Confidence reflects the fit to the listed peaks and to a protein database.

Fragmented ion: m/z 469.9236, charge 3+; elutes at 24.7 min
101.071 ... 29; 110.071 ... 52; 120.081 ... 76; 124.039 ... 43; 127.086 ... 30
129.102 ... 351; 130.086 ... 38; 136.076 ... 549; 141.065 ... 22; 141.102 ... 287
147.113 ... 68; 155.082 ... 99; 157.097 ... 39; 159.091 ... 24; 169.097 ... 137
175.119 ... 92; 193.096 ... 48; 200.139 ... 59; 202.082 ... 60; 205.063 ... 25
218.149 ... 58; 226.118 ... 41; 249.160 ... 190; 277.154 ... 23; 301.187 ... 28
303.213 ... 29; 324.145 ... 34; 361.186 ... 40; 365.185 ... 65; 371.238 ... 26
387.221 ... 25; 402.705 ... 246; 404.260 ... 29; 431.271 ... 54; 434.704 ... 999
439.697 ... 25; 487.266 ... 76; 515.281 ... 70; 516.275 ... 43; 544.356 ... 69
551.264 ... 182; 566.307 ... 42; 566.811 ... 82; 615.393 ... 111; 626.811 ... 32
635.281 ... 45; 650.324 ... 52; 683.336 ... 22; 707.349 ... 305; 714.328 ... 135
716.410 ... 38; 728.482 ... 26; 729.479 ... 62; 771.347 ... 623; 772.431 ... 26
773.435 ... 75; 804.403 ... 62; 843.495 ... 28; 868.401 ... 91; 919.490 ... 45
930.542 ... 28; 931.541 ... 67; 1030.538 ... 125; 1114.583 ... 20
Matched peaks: 136.08 (Imm-Y), 249.16 (a2+), 615.39 (y5+), 175.12 (y1+), 544.36 (y4+), 431.27 (y3+), 566.31 (y10++), 101.07 (Imm-Q), 303.21 (y2+), 930.54 (y8+), 843.50 (y7+), 728.48 (y6+), 277.15 (b2+), 1114.58 (y10-NH3+)
Best match: YLSNSDLALQKR [firm]
PTMs: none
Formula: C61H102N18O20
Explained intensity: 20%
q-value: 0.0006
Source protein: 2-dehydropantoate 2-reductase (SMACR_03469, A0A8S8ZUB4)
Location: 215-226
Order taken from the database: Y1-L2, S3-N4

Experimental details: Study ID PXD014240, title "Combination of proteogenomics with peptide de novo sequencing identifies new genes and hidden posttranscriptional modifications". Species sampled: Sordaria macrospora. The sample: strain: R19027 (wild type); genotype: wild type; genome: PRJNA391581; material: mycelium; time: 7 days; medium: BMM liquid medium; method: trypsin digestion, pH 8. Proteolysis was carried out with trypsin.